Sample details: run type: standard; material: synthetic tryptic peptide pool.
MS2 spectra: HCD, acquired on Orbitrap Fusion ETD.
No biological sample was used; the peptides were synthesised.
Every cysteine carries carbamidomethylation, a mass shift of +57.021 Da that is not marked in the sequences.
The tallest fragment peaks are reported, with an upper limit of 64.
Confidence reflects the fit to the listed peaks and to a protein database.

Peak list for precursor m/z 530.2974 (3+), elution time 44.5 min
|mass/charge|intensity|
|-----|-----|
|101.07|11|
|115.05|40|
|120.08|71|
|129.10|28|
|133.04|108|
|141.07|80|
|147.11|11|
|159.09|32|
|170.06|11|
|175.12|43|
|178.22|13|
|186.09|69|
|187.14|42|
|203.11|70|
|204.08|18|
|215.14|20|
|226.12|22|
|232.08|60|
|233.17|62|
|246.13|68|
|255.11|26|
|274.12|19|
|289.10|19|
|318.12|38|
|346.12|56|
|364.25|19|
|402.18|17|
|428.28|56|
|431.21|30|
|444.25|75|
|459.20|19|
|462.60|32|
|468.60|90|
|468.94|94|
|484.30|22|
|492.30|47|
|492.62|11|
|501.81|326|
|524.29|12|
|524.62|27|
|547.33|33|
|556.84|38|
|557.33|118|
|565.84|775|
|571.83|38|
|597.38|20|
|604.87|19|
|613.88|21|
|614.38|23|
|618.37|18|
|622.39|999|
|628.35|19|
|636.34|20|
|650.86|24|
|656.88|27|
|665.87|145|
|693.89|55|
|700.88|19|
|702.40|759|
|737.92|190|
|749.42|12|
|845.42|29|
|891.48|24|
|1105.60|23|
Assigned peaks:
- y10++, 622.39
- y9++, 565.84
- y11++, 702.40
- y8++, 501.81
- y12++, 737.92
- y9-NH3++, 557.33
- immonium C(cam), 133.04
- y11+++ isotope, 468.94
- y11+++, 468.60
- immonium F, 120.08
- b3, 186.09
- int CL-CO, 246.13
- int AC, 232.08
- b4, 346.12
- y7++, 428.28
- y11-NH3++, 693.89
- y1, 175.12
- b2, 115.05
- a4, 318.12
- a5, 431.21
- parent-NH3+++, 524.62
- y10-NH3++ isotope, 614.38
- y4-NH3, 484.30
- y10-NH3++, 613.88
- y5-NH3, 597.38
- int CL, 274.12
- y6++, 364.25
- b5, 459.20
- int GAC, 289.10
- int AC-CO, 204.08
- int CLQ, 402.18
- parent-H2O+++, 524.29
- immonium Q, 101.07
Sequence: GGACLQFQLLGRLR [0.99]
PTMs: only the fixed ones
Elemental formula: C69H117N23O18S
Calculated monoisotopic mass: 1587.8668 Da
Precursor error: +2.3 ppm
Explained intensity: 80%
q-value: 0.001
Measured neutral mass: 1587.870 Da